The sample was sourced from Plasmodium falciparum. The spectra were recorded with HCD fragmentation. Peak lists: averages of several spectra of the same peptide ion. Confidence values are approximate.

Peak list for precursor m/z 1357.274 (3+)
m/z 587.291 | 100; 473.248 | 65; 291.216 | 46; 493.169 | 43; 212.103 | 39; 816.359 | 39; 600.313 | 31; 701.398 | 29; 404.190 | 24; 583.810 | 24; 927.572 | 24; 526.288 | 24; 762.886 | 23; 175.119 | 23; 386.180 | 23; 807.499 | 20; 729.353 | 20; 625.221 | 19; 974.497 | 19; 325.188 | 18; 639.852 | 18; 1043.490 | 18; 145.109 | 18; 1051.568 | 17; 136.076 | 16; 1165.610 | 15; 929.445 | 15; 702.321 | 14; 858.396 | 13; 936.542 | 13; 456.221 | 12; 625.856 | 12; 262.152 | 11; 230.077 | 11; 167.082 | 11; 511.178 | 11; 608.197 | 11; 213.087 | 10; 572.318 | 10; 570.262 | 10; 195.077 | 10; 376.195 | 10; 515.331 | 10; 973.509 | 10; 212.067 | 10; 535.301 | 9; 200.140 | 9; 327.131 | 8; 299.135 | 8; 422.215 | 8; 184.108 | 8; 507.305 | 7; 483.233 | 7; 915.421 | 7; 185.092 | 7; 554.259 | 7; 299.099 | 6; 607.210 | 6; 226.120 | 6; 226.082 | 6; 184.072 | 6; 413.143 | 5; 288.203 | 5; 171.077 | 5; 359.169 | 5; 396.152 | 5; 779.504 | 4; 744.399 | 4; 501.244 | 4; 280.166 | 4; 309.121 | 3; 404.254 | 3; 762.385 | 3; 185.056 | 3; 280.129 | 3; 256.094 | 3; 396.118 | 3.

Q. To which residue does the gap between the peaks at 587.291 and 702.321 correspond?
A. The difference is 115.030, which corresponds to aspartate (D), residue mass 115.027.

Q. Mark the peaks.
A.
  175.119 y1
  262.152 y2
  376.195 y3
  473.248 y4
  587.291 y5
  702.321 y6
  816.359 y7
  929.445 y8
  1043.490 y9
  422.215 b2
  535.301 b3
  807.499 b4
  404.254 b4++
  936.542 b5
  1051.568 b6
  526.288 b6++
  1165.610 b7
  639.852 b8++
  762.886 b10++
  359.169 y3-NH3
  456.221 y4-NH3
  570.262 y5-NH3
  507.305 a3
  779.504 a4
  184.108 int. NP-CO
  185.092 int. DP-CO
  212.103 int. NP
  213.087 int. DP
  230.077 int. DN
  299.135 int. PNS
  325.188 int. PNI
  327.131 int. PDN
  515.331 int. LK[iTRAQ4plex]E
  554.259 int. PNIND
  136.076 imm Y
  145.109 intact tag

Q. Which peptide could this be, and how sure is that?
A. [iTRAQ4plex]-YNLK[iTRAQ4plex]EDNIMDPDNS[Phospho]DNPNINDNLNINDNPNSR
Posterior probability: 99%

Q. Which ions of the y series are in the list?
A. y1, y2, y3, y4, y5, y6, y7, y8 and y9.